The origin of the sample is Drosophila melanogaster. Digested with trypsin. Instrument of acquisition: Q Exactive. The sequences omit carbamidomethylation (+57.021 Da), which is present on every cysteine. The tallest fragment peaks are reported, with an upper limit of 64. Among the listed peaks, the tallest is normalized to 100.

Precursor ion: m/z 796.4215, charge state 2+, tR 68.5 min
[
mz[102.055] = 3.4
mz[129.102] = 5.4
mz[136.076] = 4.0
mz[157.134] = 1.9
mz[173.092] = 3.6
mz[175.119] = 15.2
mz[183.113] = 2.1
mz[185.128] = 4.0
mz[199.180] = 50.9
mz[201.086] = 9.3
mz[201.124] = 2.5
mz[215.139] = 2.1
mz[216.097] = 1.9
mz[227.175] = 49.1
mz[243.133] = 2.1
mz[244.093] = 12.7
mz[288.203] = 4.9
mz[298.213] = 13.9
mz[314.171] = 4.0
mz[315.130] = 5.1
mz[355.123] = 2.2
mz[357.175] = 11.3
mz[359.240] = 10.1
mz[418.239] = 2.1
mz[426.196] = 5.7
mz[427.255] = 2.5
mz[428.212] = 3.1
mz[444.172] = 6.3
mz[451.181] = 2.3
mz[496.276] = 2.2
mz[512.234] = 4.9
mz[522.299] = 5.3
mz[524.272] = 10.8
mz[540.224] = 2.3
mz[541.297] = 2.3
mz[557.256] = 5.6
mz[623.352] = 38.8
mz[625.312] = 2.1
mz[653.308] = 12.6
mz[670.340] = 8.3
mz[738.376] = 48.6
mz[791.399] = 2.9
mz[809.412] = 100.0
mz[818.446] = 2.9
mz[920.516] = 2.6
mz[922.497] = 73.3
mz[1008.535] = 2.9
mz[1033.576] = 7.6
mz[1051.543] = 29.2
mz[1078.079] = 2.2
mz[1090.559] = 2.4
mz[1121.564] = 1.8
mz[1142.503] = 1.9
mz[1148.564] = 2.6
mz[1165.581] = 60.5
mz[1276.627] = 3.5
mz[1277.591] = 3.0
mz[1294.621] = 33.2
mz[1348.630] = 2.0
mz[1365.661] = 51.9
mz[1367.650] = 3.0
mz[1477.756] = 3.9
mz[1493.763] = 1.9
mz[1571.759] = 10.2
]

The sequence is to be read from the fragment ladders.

The precursor ion (m/z 796.4215, charge 2+) has a neutral mass of 1590.828 Da.

y ladder, starting at 19.018 for water plus a proton, read from the C-terminus:
y1 175.119: +156.101 = R
y2 288.203: +113.084 = L/I
y3 359.240: +71.037 = A
y4 522.299: +163.059 = Y
y5 623.352: +101.053 = T
y6 738.376: +115.024 = D
y7 809.412: +71.036 = A
y8 922.497: +113.085 = L/I
y9 1051.543: +129.046 = E
y10 1165.581: +114.038 = N
y11 1294.621: +129.040 = E
y12 1365.661: +71.040 = A
Last y -> MH+ (whole peptide): 226.17 = a mass that would fit L/I + L/I

Starting from a proton (1.007), the b series reads from the N-terminus:
b2 227.175: +226.168 = a mass that would fit L/I + L/I
b3 298.213: +71.038 = A
b4 427.255: +129.042 = E
b5 541.297: +114.042 = N
b6 670.340: +129.043 = E

Result: [226.168 Da]AENELADTYALR, incomplete where a mass is shown. Leu and Ile weigh the same, so both are written L.

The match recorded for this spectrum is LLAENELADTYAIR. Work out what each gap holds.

Gap 226.168 -> LL (226.168)
Whole peptide: calculated 1590.825 Da, measured 1590.828.

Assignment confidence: very strong, 99%
Fragment ions:
102.06 immonium E
136.08 immonium Y
157.13 LA-CO internal
173.09 AE-CO internal
175.12 y1
185.13 LA internal
199.18 a2
201.09 AE internal
215.14 EL-CO internal
216.10 EN-CO internal
227.18 b2
243.13 EL internal
244.09 EN internal
288.20 y2
298.21 b3
314.17 LAE internal
315.13 AEN internal
357.18 NEL internal
359.24 y3
427.26 b4
428.21 LAEN internal
444.17 AENE internal
451.18 ADTY internal
522.30 y4
524.27 b5-NH3
541.30 b5
623.35 y5
653.31 b6-NH3
670.34 b6
738.38 y6
791.40 y7-H2O
809.41 y7
922.50 y8
1051.54 y9
1148.56 y10-NH3
1165.58 y10
1276.63 y11-H2O
1277.59 y11-NH3
1294.62 y11
1348.63 y12-NH3
1365.66 y12